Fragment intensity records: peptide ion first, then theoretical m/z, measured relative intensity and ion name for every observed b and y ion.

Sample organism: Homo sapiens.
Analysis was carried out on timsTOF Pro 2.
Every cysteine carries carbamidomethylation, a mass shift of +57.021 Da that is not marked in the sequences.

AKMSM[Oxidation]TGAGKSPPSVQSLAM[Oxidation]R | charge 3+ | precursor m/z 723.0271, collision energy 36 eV
297.1574 60 y5++
361.1867 13 y6++
393.1915 46 y3+
454.2369 41 y8++
506.2755 31 y4+
551.2897 27 y10++
582.2810 13 b12++
687.3639 100 y13++
722.8824 71 y14++
723.3164 30 b7+
723.8576 42 b15++
875.4348 25 y17++
923.4635 100 b19++
984.4710 100 y19++
1260.6075 58 b13+

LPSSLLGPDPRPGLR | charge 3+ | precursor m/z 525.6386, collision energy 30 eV
211.1441 39 b2+
298.1761 12 b3+
345.2245 47 y3+
348.2192 100 y6++
385.2082 41 b4+
442.2773 42 y4+
482.7698 30 y9++
498.2922 46 b5+
539.3118 25 y10++
595.8538 18 y11++
611.3763 11 b6+
639.3699 36 y12++
644.3564 21 b13++
668.3978 10 b7+
682.8859 19 y13++
695.4311 26 y6+
731.4122 11 y14++
880.4775 27 b9+
907.5108 5 y8+
1077.6163 12 y10+
1287.7056 13 b13+

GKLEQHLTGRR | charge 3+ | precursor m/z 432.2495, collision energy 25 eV
434.2490 56 y7++
489.2892 51 y4+
498.7703 23 y8++
555.3123 100 y9++
739.4322 11 y6+

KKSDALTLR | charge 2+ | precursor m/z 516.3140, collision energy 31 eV
257.1972 21 b2+
344.2292 50 b3+
389.2507 52 y3+
459.2562 21 b4+
502.3347 72 y4+
573.3719 45 y5+
643.3774 22 b6+
688.3988 41 y6+
744.4250 30 b7+
775.4308 100 y7+
903.5258 73 y8+

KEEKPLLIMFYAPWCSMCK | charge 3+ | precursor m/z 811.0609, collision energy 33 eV
307.1435 67 y2+
419.7553 37 b7++
438.1839 31 y3+
476.2973 36 b8++
484.6930 88 y7++
520.2115 28 y8++
525.2159 54 y4+
541.8176 53 b9++
601.7432 32 y9++
615.3517 8 b10++
685.2466 21 y5+
696.8834 72 b11++
725.4192 41 b6+
732.4020 20 b12++
740.7977 8 y11++
838.5033 16 b7+
871.3259 17 y6+
951.5873 8 b8+
968.3787 100 y7+
1039.4158 33 y8+
1063.0197 38 b17++
1082.6278 15 b9+
1087.5189 62 y17++
1202.4791 23 y9+
1229.6963 15 b10+
1349.5476 31 y10+
1392.7595 20 b11+
1463.7966 41 b12+
1480.5880 17 y11+

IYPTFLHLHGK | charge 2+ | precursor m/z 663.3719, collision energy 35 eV
374.2074 31 b3+
454.2773 27 y4+
591.3362 68 y5+
704.4202 67 y6+
851.4886 68 y7+
952.5363 100 y8+
1049.5891 27 y9+

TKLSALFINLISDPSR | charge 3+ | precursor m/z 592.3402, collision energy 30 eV
561.2627 21 y5+
674.3468 100 y6+
761.4556 46 b7+
988.5826 58 b9+
1161.6262 18 y10+